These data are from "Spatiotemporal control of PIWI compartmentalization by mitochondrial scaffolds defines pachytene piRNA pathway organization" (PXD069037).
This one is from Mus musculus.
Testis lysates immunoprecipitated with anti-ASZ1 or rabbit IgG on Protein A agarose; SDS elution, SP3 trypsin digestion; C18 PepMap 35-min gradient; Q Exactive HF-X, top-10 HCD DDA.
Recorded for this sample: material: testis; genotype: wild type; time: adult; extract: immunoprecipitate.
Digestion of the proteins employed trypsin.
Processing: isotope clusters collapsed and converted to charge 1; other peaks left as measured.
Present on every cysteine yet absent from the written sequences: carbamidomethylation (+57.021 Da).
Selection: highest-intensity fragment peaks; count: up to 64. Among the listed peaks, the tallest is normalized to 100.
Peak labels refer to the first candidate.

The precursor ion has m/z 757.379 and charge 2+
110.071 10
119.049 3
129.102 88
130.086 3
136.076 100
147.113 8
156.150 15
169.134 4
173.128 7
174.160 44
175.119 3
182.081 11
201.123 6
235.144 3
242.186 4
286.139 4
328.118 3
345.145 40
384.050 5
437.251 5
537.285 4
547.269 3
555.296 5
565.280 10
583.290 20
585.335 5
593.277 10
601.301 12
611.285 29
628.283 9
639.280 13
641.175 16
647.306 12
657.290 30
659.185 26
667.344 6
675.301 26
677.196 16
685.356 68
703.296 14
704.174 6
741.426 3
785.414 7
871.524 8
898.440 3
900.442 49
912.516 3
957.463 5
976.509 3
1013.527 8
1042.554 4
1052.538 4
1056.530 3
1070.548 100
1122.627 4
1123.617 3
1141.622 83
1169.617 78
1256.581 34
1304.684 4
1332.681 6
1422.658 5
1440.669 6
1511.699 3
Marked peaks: 182.081: y1+, 345.145: y2+, 201.123: b2+, 585.335: b5+, 785.414: b7+, 900.442: b8+, 1013.527: b9+, 1070.548: b10+, 1169.617: b11+, 1332.681: b12+, 1052.538: b10-H2O+, 173.128: a2+, 1042.554: a10+, 1141.622: a11+, 1304.684: a12+, 286.139: DLG internal, 136.076: immonium Y
Candidates:
* ISRVEAEDLGVYY | 99%
Modifications: none | Molecular formula: C68H104N16O23 | Calculated mass: 1512.7460 Da | Neutral mass: 1512.743 Da | Residues the ladder does not order: I1-S2, R3-E5, A6-E7